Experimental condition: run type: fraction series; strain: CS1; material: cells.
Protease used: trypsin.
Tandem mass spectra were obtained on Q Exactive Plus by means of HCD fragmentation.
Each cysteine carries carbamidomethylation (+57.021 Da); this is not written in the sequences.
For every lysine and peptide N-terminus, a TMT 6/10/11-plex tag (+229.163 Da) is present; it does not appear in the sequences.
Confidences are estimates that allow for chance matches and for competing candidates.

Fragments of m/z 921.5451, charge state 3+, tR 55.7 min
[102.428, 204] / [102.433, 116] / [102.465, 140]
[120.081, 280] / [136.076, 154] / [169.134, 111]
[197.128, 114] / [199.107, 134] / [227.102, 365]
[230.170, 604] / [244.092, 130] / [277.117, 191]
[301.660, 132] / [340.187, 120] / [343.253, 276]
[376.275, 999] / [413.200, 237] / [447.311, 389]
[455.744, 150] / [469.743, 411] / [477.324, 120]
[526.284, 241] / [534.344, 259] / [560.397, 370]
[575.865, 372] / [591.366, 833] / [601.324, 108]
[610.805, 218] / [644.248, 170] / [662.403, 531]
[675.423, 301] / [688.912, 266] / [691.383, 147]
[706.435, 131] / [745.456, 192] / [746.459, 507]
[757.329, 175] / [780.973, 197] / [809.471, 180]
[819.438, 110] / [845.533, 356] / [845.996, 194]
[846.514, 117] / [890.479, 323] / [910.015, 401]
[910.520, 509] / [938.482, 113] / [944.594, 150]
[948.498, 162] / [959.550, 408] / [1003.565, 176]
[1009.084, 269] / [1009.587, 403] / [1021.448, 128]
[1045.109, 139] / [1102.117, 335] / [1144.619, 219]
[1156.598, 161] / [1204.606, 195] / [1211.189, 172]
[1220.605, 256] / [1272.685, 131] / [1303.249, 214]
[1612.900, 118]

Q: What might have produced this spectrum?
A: LTYVSKPELAEEVVADIAK (almost certain, 99%)

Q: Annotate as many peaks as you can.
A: 376.275 is y1; 447.311 is y2; 560.397 is y3; 675.423 is y4; 746.459 is y5; 845.533 is y6; 944.594 is y7; 1612.900 is y13; 343.253 is b1; 706.435 is b4; 575.865 is b6 2+; 688.912 is b8 2+; 745.456 is b9 2+; 780.973 is b10 2+; 910.015 is b12 2+; 959.550 is b13 2+; 1009.084 is b14 2+; 1102.117 is b16 2+; 340.187 is internal PEL; 136.076 is immonium Y; 230.170 is cleaved tag; 910.520 is b12 2+ isotope; 1009.587 is b14 2+ isotope

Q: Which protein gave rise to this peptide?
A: 3-oxoacyl-[acyl-carrier-protein] reductase (fabG, A0ABX6NDE0), residues 34 to 52; the same sequence is also encoded elsewhere (other genes: 1).

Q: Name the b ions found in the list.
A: b1, b4, b6, b8, b9, b10, b12, b13, b14 and b16.